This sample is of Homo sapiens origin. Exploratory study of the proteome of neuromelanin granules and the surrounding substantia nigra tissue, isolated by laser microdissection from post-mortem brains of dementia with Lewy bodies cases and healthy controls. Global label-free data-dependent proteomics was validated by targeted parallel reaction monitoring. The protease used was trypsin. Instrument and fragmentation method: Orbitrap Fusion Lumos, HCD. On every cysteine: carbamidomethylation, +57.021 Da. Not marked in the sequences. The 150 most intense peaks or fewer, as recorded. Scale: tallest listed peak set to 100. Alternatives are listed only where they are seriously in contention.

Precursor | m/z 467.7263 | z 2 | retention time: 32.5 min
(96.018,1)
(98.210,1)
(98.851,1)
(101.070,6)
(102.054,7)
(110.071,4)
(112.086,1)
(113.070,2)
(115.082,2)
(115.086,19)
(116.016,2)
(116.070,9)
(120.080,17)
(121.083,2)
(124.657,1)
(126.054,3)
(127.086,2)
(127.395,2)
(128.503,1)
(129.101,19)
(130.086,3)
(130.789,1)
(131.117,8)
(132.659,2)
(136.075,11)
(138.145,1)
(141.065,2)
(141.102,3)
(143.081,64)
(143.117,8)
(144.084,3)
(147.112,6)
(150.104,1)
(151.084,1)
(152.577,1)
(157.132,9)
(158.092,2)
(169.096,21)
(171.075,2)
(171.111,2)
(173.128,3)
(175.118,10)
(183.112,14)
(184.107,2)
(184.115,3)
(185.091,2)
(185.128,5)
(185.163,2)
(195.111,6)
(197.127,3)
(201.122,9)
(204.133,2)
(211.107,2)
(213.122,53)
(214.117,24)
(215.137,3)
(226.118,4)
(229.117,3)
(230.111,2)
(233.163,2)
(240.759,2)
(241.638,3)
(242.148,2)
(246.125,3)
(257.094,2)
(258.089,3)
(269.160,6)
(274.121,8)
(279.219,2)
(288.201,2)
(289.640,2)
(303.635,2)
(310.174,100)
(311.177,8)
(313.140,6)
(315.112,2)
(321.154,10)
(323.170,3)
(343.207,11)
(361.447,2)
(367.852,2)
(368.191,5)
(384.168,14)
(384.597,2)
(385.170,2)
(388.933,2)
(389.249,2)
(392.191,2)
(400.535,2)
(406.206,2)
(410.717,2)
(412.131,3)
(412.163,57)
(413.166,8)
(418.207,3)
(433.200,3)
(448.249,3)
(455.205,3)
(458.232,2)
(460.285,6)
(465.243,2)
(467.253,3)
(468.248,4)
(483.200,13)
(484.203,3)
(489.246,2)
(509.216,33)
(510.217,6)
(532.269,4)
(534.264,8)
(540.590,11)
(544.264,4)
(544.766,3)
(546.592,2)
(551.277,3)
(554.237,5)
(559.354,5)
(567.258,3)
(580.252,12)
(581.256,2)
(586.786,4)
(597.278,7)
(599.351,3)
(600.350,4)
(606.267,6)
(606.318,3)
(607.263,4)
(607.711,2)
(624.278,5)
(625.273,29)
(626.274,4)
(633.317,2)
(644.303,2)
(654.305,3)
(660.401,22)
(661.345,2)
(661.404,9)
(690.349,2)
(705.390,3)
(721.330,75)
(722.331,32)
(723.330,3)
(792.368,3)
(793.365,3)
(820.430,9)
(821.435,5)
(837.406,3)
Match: AAAPGPCPPP
Reliability: 99%
Mods: only the fixed ones
Calculated monoisotopic mass: 933.4378 Da
Share of listed intensity explained: 56%
Species: Homo sapiens
Order not shown by the fragments: none
Ion assignments: 116.070 (y_1) | 213.122 (y_2) | 310.174 (y_3) | 567.258 (y_5) | 624.278 (y_6) | 721.330 (y_7) | 792.368 (y_8) | 143.081 (b_2) | 214.117 (b_3) | 368.191 (b_5) | 465.243 (b_6) | 625.273 (b_7) | 195.111 (y_2-H2O) | 607.263 (b_7-H2O) | 115.086 (a_2) | 597.278 (a_7) | 141.102 (int AP-CO) | 169.096 (int AP) | 226.118 (int APG) | 258.089 (int PC) | 315.112 (int GPC) | 323.170 (int APGP) | 412.163 (int PGPC) | 509.216 (int PGPCP) | 606.267 (int PGPCPP) | 144.084 (b_2 isotope) | 311.177 (y_3 isotope) | 413.166 (int PGPC isotope) | 510.217 (int PGPCP isotope) | 626.274 (b_7 isotope) | 722.331 (y_7 isotope) | 723.330 (y_7 2nd isotope) | 793.365 (y_8 isotope)